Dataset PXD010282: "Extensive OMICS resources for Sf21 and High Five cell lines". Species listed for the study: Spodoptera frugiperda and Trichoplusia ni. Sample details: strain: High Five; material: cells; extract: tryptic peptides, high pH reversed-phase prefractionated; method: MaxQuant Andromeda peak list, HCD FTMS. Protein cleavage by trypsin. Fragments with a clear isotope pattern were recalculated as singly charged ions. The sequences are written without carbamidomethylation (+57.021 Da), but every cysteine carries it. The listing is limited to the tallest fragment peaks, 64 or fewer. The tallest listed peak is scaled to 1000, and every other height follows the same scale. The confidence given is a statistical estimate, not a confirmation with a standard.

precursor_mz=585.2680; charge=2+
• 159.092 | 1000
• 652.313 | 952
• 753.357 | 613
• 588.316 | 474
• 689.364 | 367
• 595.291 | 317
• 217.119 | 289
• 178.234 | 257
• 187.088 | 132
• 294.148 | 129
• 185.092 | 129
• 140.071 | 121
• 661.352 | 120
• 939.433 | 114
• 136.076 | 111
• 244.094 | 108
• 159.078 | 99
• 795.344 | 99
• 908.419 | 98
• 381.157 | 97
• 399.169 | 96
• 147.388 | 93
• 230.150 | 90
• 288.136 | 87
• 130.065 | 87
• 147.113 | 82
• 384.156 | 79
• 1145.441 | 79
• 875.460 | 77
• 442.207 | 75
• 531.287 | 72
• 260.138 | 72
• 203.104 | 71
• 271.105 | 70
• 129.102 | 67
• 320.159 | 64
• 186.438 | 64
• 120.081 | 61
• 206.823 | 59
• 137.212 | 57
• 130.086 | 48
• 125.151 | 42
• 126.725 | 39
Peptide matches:
* ETWTGPGFM[Oxidation]K	99%
Molecular formula: C53H76N12O16S; Matched intensity: 66%; Bonds covered: 6 of 9; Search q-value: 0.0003; Precursor neutral mass: 1168.521 Da; Stretches of unproven order: E1-T2, P6-F8
Matched peaks: Imm-F at 120.08; y1-H2O+ at 129.10; y1-NH3+ at 130.09; y1+ at 147.11; TG internal at 159.08; Imm-W at 159.09; a2+ at 203.10; y2-CH4SO+ at 230.15; TW-CO internal at 260.14; TW internal at 288.14; y2+ at 294.15; b3-H2O+ at 399.17; WTGP internal at 442.21; y6-CH4SO+ at 588.32; y5+ at 595.29; y6+ at 652.31; y7-CH4SO+ at 689.36; y7+ at 753.36; y8+ at 939.43